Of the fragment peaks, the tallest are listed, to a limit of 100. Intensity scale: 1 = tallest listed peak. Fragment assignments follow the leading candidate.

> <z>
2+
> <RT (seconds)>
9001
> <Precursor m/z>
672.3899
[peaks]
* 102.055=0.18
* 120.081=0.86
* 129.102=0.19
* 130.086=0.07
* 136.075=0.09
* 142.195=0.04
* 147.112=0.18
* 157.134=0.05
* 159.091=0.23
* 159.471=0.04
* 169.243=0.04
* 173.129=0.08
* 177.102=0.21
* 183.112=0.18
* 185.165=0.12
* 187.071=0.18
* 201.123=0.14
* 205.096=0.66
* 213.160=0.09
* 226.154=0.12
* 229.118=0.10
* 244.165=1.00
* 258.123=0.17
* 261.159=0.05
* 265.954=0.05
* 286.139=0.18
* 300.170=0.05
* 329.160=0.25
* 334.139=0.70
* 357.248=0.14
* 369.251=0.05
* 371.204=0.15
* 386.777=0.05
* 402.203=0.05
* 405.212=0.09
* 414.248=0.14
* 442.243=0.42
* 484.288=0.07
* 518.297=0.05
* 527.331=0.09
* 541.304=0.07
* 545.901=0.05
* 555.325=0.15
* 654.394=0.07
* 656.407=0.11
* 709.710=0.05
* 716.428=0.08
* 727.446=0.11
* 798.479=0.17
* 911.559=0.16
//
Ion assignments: 147.112 (y1+), 244.165 (y2+), 357.248 (y3+), 656.407 (y5+), 727.446 (y6+), 798.479 (y7+), 911.559 (y8+), 205.096 (b2+), 334.139 (b3+), 129.102 (y1-H2O+), 130.086 (y1-NH3+), 226.154 (y2-H2O+), 177.102 (a2+), 185.165 (int(VL-CO)), 187.071 (int(GE)), 201.123 (int(EV-CO)), 213.160 (int(VL)), 229.118 (int(EV)), 258.123 (int(AW)), 286.139 (int(GEV)), 300.170 (int(WI)), 329.160 (int(AAW)), 371.204 (int(AWI)), 442.243 (int(LAAW)), 484.288 (int(AWII)), 102.055 (E immonium), 120.081 (F immonium), 159.091 (W immonium)
Leading candidate: FGEVLAAWIIPK
Confidence in the match: 0.99
Formula: C67H102N14O15 | Calculated mass: 1342.7649 Da | Precursor mass error: +0.3 ppm | Matched intensity: 81% | Backbone bonds with an ion: 9 of 11 | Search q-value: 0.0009 | Observed mass: 1342.765 Da

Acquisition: Digest: trypsin. Spectra were recorded on Q Exactive using HCD fragmentation.